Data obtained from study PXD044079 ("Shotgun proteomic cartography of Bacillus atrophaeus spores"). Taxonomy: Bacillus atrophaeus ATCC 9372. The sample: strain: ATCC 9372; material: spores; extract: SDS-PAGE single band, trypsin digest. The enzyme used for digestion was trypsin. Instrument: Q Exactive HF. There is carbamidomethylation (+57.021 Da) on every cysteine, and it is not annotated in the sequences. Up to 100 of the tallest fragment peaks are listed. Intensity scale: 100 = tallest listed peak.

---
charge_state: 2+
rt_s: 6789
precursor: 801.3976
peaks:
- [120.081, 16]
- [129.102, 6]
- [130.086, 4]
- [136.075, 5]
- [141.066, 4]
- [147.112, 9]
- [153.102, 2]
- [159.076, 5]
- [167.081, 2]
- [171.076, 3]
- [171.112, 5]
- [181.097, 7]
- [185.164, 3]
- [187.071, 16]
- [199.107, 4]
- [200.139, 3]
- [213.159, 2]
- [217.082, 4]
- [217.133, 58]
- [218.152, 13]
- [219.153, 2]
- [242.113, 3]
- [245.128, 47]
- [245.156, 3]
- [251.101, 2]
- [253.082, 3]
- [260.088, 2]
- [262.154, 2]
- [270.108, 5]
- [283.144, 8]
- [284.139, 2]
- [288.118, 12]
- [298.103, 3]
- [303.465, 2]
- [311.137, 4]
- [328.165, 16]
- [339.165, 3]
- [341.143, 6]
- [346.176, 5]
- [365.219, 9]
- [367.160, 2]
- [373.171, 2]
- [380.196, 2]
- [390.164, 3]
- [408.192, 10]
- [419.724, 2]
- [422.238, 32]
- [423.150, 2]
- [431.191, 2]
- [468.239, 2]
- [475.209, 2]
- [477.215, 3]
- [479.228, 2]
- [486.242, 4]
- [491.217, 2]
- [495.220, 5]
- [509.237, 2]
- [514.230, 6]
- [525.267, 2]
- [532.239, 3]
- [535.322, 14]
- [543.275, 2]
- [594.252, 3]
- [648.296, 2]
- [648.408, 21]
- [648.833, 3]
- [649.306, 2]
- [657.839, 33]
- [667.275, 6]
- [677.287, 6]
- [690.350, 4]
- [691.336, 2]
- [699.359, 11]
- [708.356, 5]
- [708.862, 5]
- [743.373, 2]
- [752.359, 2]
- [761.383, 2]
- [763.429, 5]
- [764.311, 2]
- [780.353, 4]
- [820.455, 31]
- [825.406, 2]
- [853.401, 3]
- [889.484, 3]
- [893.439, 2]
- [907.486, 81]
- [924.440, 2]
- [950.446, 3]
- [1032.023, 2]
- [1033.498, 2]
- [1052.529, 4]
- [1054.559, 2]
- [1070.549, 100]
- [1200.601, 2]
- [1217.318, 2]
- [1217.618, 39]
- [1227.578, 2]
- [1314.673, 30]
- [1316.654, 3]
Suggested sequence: ADTPFYSGDLLGFAK
Match confidence: confident, 99%
Mods: none
Calculated mass: 1600.7773 Da
Error: +2.1 ppm
Matched intensity: 86%
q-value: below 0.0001
From protein: Spore coat protein F (BATR1942_18365, A0ABN3ZF13)
Taxon: Bacillus atrophaeus
Observed mass: 1600.781 Da
Peak labels: 120.081 is immonium F, 129.102 is y1-H2O, 130.086 is y1-NH3, 136.075 is immonium Y, 147.112 is y1, 159.076 is a2, 171.112 is internal-LG, 181.097 is internal-TP-H2O, 187.071 is b2, 199.107 is internal-TP, 200.139 is y2-H2O, 217.082 is internal-DT, 217.133 is internal-PF-CO, 218.152 is y2, 245.128 is internal-PF, 251.101 is internal-YS, 260.088 is internal-SGD, 270.108 is b3-H2O, 283.144 is internal-FY-CO, 288.118 is b3, 311.137 is internal-FY, 328.165 is internal-TPF-H2O, 346.176 is internal-TPF, 365.219 is y3, 367.160 is b4-H2O, 373.171 is internal-SGDL, 408.192 is internal-PFY, 422.238 is y4, 423.150 is internal-YSGD, 495.220 is internal-PFYS, 509.237 is internal-TPFY, 514.230 is b5-H2O, 532.239 is b5, 535.322 is y5, 648.408 is y6, 648.833 is y12-H2O++, 657.839 is y12++, 667.275 is internal-PFYSGD, 677.287 is b6-H2O, 699.359 is y13-H2O++, 708.356 is y13++, 708.862 is y13++ M+1, 763.429 is y7, 820.455 is y8, 889.484 is y9-H2O, 907.486 is y9, 1052.529 is y10-H2O, 1070.549 is y10, 1200.601 is y11-NH3, 1217.618 is y11, 1314.673 is y12